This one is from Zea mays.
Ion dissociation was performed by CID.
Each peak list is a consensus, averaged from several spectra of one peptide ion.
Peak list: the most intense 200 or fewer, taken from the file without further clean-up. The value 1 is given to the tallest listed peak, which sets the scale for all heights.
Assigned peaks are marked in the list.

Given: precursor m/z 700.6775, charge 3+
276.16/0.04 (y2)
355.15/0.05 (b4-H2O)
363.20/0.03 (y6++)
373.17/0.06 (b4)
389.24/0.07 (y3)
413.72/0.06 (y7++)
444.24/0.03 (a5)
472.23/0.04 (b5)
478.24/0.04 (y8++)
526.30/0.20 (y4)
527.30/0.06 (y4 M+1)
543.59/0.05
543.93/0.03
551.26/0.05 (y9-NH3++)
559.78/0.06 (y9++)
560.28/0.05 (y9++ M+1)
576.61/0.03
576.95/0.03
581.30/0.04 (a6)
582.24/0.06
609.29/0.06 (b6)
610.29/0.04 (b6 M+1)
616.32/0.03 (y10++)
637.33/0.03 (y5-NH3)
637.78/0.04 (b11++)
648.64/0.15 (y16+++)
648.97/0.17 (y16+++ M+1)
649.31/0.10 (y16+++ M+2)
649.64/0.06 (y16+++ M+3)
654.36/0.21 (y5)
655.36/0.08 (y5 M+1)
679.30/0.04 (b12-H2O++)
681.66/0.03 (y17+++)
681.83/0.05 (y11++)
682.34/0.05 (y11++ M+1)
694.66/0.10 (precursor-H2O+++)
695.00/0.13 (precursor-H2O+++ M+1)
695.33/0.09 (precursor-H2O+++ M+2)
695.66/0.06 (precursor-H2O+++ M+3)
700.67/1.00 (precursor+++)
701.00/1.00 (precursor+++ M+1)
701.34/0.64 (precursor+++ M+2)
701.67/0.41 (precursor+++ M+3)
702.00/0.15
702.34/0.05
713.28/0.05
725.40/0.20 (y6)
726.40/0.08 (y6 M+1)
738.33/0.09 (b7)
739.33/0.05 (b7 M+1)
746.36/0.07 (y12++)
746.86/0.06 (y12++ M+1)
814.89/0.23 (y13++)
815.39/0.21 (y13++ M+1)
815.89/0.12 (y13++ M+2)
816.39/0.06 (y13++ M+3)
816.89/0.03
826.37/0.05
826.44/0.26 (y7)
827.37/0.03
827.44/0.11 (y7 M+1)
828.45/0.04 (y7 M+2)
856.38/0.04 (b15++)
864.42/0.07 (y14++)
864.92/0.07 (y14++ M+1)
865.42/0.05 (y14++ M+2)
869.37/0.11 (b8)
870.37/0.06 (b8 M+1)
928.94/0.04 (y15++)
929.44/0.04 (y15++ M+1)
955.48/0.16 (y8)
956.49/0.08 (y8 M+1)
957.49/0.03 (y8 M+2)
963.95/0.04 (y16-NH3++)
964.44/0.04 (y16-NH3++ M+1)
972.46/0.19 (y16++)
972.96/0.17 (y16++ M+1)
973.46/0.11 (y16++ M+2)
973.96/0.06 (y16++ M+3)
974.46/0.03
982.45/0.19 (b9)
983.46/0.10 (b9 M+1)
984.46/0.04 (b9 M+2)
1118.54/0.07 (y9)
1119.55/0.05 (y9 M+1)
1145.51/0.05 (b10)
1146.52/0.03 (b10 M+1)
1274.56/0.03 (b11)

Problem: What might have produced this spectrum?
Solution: GVSEVHEMLYETAQHLTR
Probability correct: 0.99
Lower-ranked matches: none found